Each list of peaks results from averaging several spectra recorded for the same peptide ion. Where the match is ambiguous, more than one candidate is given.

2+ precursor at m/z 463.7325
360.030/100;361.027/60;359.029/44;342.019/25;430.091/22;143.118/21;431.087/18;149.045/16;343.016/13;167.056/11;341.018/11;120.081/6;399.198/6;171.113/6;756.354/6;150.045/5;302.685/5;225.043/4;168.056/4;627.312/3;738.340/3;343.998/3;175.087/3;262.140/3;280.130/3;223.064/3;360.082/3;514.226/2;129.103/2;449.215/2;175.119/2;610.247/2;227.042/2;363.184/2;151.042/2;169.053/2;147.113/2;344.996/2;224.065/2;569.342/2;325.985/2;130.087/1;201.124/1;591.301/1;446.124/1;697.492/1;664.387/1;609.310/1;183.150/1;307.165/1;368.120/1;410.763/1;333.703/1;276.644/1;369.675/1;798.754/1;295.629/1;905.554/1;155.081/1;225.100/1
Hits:
1. AVELDHDK [highly likely, 90%]
Modified residues: none
Formula: C39H63N11O15
Order taken from the database: A1-V2
Labelled peaks: 147.113: y1, 262.140: y2, 399.198: y3, 514.226: y4, 627.312: y5, 756.354: y6, 171.113: b2, 129.103: y1-H2O, 130.087: y1-NH3, 738.340: y6-H2O, 369.675: y6-H2O++, 143.118: a2

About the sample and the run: The sample under study is from Escherichia coli. Fragmentation type: HCD.